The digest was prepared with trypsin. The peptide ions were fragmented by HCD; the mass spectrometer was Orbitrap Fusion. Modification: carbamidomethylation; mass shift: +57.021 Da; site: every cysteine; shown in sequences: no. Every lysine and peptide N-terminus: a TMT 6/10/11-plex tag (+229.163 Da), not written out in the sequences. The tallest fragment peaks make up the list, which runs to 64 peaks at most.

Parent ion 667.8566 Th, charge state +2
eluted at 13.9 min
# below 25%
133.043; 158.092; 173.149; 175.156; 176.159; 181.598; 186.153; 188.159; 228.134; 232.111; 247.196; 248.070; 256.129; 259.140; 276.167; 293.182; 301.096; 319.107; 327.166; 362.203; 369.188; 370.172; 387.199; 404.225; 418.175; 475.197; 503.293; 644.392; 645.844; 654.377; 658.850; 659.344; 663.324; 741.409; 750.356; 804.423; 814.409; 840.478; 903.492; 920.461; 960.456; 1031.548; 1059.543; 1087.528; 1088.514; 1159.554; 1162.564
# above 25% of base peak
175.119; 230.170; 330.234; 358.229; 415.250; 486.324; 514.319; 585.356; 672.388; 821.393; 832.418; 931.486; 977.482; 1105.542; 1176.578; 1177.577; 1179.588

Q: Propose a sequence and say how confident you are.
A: QGVASCVQTR
Confidence: very high
Other possibilities: none close

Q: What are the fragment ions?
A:
230.170	whole tag
977.482	y9
514.319	b3
832.418	b6
175.119	y1
358.229	b1
585.356	b4
330.234	a1
672.388	b5
415.250	b2
931.486	b7
486.324	a3
821.393	y7
804.423	a6
158.092	y1-17
259.140	y2-17
654.377	b5-18
750.356	y6
920.461	y8
658.850	prec-18(2+)
903.492	a7
133.043	immonium C(cam)
814.409	b6-18
387.199	y3-17
503.293	y4
1059.543	b8
301.096	internal ASC-18
276.167	y2
248.070	internal SC
404.225	y3
475.197	internal SCVQ
319.107	internal ASC
960.456	y9-17
663.324	y5
418.175	internal VASC
659.344	prec-17(2+)
228.134	internal VQ
644.392	a5
1031.548	a8

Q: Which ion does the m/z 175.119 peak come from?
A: The ion y1 accounts for m/z 175.119: the last residue (R), charge 1+.